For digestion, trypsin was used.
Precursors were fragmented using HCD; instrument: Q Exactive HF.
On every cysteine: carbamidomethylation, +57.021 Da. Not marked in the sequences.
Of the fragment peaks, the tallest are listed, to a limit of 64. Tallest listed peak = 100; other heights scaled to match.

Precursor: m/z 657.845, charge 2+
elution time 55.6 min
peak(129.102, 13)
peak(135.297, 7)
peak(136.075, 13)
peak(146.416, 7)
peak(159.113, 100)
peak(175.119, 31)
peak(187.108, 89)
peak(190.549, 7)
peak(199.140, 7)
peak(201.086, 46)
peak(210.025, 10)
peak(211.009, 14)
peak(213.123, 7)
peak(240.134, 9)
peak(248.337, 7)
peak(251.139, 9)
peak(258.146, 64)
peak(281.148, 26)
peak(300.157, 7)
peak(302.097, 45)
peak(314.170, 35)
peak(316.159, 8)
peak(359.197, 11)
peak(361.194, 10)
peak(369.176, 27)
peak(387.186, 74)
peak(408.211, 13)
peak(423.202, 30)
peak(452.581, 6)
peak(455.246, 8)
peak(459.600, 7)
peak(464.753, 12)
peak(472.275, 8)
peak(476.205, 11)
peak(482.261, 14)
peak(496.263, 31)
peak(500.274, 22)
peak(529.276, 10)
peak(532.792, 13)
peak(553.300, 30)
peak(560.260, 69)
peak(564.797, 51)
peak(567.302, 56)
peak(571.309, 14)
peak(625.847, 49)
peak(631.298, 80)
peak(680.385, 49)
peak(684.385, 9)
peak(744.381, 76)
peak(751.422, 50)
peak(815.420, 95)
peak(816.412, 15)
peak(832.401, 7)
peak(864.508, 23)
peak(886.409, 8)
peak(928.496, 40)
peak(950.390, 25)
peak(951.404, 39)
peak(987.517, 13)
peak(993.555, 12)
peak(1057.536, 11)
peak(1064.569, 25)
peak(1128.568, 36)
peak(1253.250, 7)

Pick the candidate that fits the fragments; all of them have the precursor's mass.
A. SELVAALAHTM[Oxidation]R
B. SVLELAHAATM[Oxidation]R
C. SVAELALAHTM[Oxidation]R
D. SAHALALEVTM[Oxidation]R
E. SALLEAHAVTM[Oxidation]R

Result: C, SVAELALAHTM[Oxidation]R. Matching the b and y ions to the spectrum gives 11 for A, 7 for B, 20 for C, 3 for D and 3 for E.

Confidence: almost certain, 99%
Fragment ions: [(175.119, "y1"), (423.202, "y3"), (560.260, "y4"), (631.298, "y5"), (744.381, "y6"), (815.420, "y7"), (408.211, "y7^2"), (928.496, "y8"), (464.753, "y8^2"), (1057.536, "y9"), (529.276, "y9^2"), (1128.568, "y10"), (564.797, "y10^2"), (187.108, "b2"), (258.146, "b3"), (387.186, "b4"), (500.274, "b5"), (571.309, "b6"), (684.385, "b7"), (993.555, "b10"), (496.263, "y4-CH4SO"), (567.302, "y5-CH4SO"), (680.385, "y6-CH4SO"), (751.422, "y7-CH4SO"), (864.508, "y8-CH4SO"), (532.792, "y10-CH4SO^2"), (240.134, "b3-H2O"), (369.176, "b4-H2O"), (482.261, "b5-H2O"), (553.300, "b6-H2O"), (159.113, "a2"), (472.275, "a5"), (625.847, "parent-CH4SO^2"), (201.086, "int. AE"), (300.157, "int. VAE"), (314.170, "int. AEL")]